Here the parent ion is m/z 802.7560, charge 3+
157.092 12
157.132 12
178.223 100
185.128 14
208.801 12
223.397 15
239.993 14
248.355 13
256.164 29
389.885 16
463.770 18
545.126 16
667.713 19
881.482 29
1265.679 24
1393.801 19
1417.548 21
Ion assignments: y9 at 881.482; y13 at 1265.679; b2 at 185.128; b3 at 256.164; a2 at 157.132
Peptide call: IAALAASDDEAIGDVIAAAVEHVGK (prob. 60%)
Precursor neutral mass: 2405.246 Da

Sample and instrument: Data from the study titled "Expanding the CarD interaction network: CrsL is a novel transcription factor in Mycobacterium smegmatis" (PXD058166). This one is from Mycolicibacterium smegmatis. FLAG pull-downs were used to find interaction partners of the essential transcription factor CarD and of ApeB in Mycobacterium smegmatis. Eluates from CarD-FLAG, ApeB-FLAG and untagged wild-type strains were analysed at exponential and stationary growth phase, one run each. Recorded for this sample: material: cells; genotype: CarD-FLAG; treatment: anhydrotetracycline induction; dose: 1 ng/mL anhydrotetracycline; time: stationary phase (24 h); medium: Middlebrook 7H9 with 0.2% glycerol and 0.05% Tween 80; extract: anti-FLAG immunoprecipitation eluate. Proteins were digested with trypsin. Data were collected with HCD fragmentation on Orbitrap Fusion Lumos.